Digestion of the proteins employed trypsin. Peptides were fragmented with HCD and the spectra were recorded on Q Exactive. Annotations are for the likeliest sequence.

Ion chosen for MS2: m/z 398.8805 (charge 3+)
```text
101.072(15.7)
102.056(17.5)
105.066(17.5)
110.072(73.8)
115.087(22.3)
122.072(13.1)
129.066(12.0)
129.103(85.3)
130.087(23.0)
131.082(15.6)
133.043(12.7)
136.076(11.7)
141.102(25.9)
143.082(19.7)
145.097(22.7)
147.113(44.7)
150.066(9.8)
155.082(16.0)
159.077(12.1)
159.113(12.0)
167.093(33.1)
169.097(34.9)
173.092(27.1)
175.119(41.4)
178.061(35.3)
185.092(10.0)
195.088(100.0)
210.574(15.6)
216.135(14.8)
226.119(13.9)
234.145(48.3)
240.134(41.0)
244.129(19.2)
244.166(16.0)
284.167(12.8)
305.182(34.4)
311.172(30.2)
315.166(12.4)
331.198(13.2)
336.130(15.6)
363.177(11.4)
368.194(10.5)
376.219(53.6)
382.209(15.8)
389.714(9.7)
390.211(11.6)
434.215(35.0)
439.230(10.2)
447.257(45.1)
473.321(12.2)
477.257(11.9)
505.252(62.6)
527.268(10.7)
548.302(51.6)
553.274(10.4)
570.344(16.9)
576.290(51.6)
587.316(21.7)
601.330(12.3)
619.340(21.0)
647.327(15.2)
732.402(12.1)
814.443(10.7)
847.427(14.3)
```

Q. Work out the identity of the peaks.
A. 110.07 is imm H; 115.09 is int AA-CO; 129.10 is y1-H2O; 130.09 is y1-NH3; 131.08 is int AS-CO; 141.10 is int PA-CO; 143.08 is int AA; 145.10 is int AT-CO; 147.11 is y1; 155.08 is int AT-H2O; 159.08 is int AS; 167.09 is a2; 169.10 is int PA; 173.09 is int AT; 195.09 is b2; 216.14 is y2-H2O; 226.12 is int AAT-H2O; 234.15 is y2; 240.13 is int PAA; 244.13 is int AAT; 305.18 is y3; 311.17 is int PAAA; 315.17 is int AAAT; 363.18 is b4; 376.22 is y4; 382.21 is int PAAAA; 434.22 is b5; 447.26 is y5; 477.26 is a6; 505.25 is b6; 548.30 is y6; 576.29 is b7; 601.33 is y7-H2O; 619.34 is y7; 647.33 is b8; 814.44 is y10-H2O

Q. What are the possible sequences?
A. GHPAAAAATAAASK
Conf.: 0.99

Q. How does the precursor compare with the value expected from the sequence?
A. Calculated m/z: 398.8790; error: +3.7 ppm.

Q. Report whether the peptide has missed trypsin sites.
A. It has none.

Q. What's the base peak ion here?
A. m/z 195.088 is labelled b2, which refers to the first 2 residues (GH), charge 1+.